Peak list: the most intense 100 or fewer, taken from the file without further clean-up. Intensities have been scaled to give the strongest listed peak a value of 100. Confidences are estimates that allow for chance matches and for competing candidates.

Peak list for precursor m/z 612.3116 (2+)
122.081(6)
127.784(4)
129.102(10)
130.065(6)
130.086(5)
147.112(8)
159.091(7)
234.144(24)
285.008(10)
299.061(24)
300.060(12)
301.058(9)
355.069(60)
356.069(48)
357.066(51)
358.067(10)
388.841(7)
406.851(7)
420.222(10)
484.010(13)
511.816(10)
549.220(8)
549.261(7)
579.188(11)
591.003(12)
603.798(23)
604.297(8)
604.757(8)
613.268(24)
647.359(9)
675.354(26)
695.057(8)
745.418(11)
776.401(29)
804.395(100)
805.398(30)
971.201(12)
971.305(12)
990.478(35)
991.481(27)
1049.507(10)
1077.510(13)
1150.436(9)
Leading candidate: RLNYQEWSK
Confidence in the match: 98%
Chemical formula: C55H82N16O16
Precursor mass error: -0.7 ppm
Backbone bonds with an ion: 4 of 8
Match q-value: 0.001
Neutral mass: 1222.609 Da
Peak annotations:
ion	m/z
y1-H2O	129.102
y1-NH3	130.086
y1	147.112
Imm-W	159.091
y2	234.144
y3	420.222
y4	549.261
p-NH3(2+)	603.798
p-NH3(2+) M+1	604.297
a5	647.359
b5	675.354
a6	776.401
b6	804.395
b6 M+1	805.398
b7	990.478
b7 M+1	991.481
y8-H2O	1049.507
b8	1077.510

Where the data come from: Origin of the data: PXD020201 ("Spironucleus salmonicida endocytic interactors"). The sample material stems from Spironucleus salmonicida. Sample conditions: extract: native anti-HA co-immunoprecipitation eluate. The peptides come from proteins digested with trypsin. The instrument in this experiment was Orbitrap Fusion Lumos.